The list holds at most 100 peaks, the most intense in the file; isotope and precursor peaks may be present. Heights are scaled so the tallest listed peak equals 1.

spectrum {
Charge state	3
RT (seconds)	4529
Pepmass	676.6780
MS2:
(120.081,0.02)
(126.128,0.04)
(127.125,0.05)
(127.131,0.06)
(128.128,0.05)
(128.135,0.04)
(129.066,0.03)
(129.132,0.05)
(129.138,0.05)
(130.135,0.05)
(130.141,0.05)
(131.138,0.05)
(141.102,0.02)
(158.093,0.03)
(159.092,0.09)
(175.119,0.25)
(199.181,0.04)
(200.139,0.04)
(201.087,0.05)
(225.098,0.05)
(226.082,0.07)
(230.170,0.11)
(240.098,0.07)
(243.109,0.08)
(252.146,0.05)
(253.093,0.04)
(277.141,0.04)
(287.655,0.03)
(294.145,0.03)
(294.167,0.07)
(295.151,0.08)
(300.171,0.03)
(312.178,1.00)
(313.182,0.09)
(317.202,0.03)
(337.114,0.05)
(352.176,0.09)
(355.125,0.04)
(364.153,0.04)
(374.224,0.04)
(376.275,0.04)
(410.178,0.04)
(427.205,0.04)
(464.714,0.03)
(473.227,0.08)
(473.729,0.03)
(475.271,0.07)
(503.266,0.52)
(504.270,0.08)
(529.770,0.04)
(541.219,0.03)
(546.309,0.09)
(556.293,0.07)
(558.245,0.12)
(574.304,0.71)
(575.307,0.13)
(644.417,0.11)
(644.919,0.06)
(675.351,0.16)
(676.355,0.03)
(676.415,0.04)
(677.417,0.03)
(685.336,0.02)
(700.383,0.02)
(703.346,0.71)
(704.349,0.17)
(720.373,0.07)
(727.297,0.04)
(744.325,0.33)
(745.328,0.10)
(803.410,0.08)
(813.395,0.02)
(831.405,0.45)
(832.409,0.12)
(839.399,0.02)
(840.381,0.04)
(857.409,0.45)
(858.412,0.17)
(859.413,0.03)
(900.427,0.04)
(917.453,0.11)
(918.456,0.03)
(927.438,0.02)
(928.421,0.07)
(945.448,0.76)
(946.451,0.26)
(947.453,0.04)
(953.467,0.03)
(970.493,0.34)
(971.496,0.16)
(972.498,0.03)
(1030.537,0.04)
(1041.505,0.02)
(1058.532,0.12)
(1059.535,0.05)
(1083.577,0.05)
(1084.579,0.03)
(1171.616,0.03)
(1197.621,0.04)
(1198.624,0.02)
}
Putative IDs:
* (+229.16)-SGEAEQNIILWMDHR | 0.99
Molecular formula: C85[13C]4H139N24[15N]O27S
Precursor mass error: +1.2 ppm
Explained intensity: 89%
Bond coverage: 14 of 14
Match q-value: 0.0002
Source protein: FGGY carbohydrate kinase domain-containing protein (Dmel\CG11594, Q9VZJ8)
Organism: Drosophila melanogaster
Measured neutral mass: 2027.012 Da
Residues the ladder does not order: none
Annotated peaks: 126.13 is reporter, 127.13 is reporter, 127.13 is reporter, 128.13 is reporter, 128.14 is reporter, 129.13 is reporter, 129.14 is reporter, 130.14 is reporter, 130.14 is reporter, 131.14 is reporter, 158.09 is y1-NH3, 159.09 is imm(W), 175.12 is y1, 201.09 is internal EA, 225.10 is internal DH-CO, 230.17 is whole tag, 243.11 is internal QN, 253.09 is internal DH, 294.17 is y2-H2O, 295.15 is y2-NH3, 300.17 is internal LW, 312.18 is y2, 313.18 is y2+i, 317.20 is b1, 364.15 is y5-NH3(2+), 374.22 is b2, 410.18 is y3-NH3, 427.21 is y3, 475.27 is a3, 503.27 is b3, 504.27 is b3+i, 541.22 is y4-NH3, 546.31 is a4, 556.29 is b4-H2O, 558.25 is y4, 574.30 is b4, 575.31 is b4+i, 675.35 is a5, 676.36 is a5+i, 685.34 is b5-H2O, 703.35 is b5, 704.35 is b5+i, 727.30 is y5-NH3, 744.33 is y5, 745.33 is y5+i, 803.41 is a6, 813.40 is b6-H2O, 831.41 is b6, 832.41 is b6+i, 839.40 is y6-H2O, 840.38 is y6-NH3, 857.41 is y6, 858.41 is y6+i, 859.41 is y6+2i, 917.45 is a7, 918.46 is a7+i, 927.44 is b7-H2O, 928.42 is b7-NH3, 945.45 is b7, 946.45 is b7+i, 947.45 is b7+2i, 953.47 is y7-NH3, 970.49 is y7, 971.50 is y7+i, 972.50 is y7+2i, 1030.54 is a8, 1041.51 is b8-NH3, 1058.53 is b8, 1059.54 is b8+i, 1083.58 is y8, 1084.58 is y8+i, 1171.62 is b9, 1197.62 is y9, 1198.62 is y9+i

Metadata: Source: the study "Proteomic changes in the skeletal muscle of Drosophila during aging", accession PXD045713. Organism of origin: Drosophila melanogaster. Experimental condition: run type: fraction series; strain: w1118; material: thorax (skeletal muscle), male; mixed conditions: age 1 week and 8 weeks; fraction: 15. The proteins underwent trypsin digestion. The spectra come from Orbitrap Fusion, and fragmentation was by HCD.